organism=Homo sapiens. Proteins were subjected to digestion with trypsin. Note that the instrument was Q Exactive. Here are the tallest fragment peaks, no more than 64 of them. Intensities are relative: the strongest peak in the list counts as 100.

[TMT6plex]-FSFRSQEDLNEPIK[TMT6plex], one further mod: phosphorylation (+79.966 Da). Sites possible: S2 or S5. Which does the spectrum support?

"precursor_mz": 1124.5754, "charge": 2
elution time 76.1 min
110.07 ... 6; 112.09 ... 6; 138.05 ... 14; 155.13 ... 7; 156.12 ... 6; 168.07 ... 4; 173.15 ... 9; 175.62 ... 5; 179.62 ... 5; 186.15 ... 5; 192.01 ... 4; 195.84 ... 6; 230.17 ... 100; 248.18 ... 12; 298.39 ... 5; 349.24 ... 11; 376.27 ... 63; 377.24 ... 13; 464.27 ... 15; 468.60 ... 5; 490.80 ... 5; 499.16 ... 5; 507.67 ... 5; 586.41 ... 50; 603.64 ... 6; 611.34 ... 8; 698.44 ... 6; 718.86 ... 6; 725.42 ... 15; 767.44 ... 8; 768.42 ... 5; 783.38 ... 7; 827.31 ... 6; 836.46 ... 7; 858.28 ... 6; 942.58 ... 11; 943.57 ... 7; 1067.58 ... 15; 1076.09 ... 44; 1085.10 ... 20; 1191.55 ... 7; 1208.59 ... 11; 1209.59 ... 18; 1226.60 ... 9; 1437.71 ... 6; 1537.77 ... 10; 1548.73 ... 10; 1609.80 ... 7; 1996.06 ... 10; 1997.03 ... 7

So it is S5: [TMT6plex]-FSFRS[Phospho]QEDLNEPIK[TMT6plex]. Checked against b2 at 464.27, b3 at 611.34 and b4 at 767.44: S5 fits, no fit for S2.

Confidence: 99%
Annotated peaks:
intact tag 230.17
y1 376.27
y3 586.41
b2 464.27
b1 377.24
y6 942.58
b8-H3PO4 1208.59
a1 349.24
b3 611.34
b4 767.44
b5-H3PO4 836.46
Imm-R-NH3 112.09